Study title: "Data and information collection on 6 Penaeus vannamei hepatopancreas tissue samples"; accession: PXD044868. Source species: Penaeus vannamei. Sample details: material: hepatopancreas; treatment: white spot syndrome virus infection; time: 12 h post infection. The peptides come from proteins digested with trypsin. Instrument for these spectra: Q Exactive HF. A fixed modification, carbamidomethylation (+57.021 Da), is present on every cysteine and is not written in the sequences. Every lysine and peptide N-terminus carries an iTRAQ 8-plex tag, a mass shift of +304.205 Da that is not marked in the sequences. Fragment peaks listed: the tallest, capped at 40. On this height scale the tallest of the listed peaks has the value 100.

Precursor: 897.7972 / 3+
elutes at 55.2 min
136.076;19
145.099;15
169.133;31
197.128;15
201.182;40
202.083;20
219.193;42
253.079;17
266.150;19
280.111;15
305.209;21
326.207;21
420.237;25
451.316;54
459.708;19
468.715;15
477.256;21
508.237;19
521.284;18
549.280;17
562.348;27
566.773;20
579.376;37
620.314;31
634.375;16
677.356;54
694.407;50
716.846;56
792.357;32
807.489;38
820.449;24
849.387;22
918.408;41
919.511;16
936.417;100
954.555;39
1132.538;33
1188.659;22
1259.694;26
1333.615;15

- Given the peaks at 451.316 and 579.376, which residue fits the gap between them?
  Gap 128.060: glutamine (Q), residue mass 128.059.

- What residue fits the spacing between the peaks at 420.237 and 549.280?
  That is a gap of 129.043, so it matches glutamate (E) (residue mass 129.043).

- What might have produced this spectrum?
  DEAGN[+0.9840]GSPVSNVASFFLDQK (confidence 0.98)

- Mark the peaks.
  [(451.316, "y1"), (579.376, "y2"), (694.407, "y3"), (807.489, "y4"), (954.555, "y5"), (1188.659, "y7"), (1259.694, "y8"), (420.237, "b1"), (549.280, "b2"), (620.314, "b3"), (792.357, "b5"), (849.387, "b6"), (936.417, "b7"), (1132.538, "b9"), (1333.615, "b11"), (562.348, "y2-NH3"), (918.408, "b7-H2O"), (521.284, "a2"), (169.133, "int(PV-CO)"), (197.128, "int(PV)"), (202.083, "int(SN)"), (305.209, "tag ion")]

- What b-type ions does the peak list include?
  b1, b2, b3, b5, b6, b7, b9 and b11.

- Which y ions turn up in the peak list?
  y1, y2, y3, y4, y5, y7 and y8.

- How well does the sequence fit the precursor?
  The calculated m/z comes out at 897.7956, for an error of +1.8 ppm.

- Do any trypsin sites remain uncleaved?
  Missed sites: 0.